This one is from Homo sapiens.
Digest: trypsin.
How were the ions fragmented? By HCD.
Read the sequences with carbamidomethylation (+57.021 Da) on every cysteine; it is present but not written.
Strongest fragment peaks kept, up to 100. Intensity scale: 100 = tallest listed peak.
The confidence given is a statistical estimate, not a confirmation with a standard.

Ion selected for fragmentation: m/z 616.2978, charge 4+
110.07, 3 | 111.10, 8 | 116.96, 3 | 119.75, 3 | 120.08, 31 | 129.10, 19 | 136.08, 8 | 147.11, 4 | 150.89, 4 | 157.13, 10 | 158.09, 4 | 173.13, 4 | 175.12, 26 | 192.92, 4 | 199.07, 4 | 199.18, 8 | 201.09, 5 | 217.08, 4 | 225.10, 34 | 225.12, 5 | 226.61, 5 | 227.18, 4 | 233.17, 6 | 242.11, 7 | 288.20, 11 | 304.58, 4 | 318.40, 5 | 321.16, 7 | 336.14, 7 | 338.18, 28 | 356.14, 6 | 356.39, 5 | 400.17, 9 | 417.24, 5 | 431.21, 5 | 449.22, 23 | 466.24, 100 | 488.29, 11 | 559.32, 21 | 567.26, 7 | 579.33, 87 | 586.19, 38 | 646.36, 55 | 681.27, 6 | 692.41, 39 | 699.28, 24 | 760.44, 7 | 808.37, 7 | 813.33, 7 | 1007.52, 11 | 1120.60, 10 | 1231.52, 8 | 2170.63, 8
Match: SHMDDLNSENAKLDAELIQYR
Confidence: very high
Mass error: +3.1 ppm | Intensity explained: 63% | Observed mass: 2461.162 Da | Order not fixed by the main ion series: S1-H2, S8-K12, D14-E16
Ions assigned:
466.24,y3
579.33,y4
692.41,y5
586.19,b5
225.10,b2
338.18,y2
175.12,y1
699.28,b6
449.22,y3-NH3
1007.52,y8
1120.60,y9
199.18,int(LI-CO)
136.08,imm. Y
813.33,b7
321.16,y2-NH3
681.27,b6-H2O
356.14,b3
201.09,int(AE)
227.18,int(LI)
158.09,y1-NH3
217.08,int(SE)
110.07,imm. H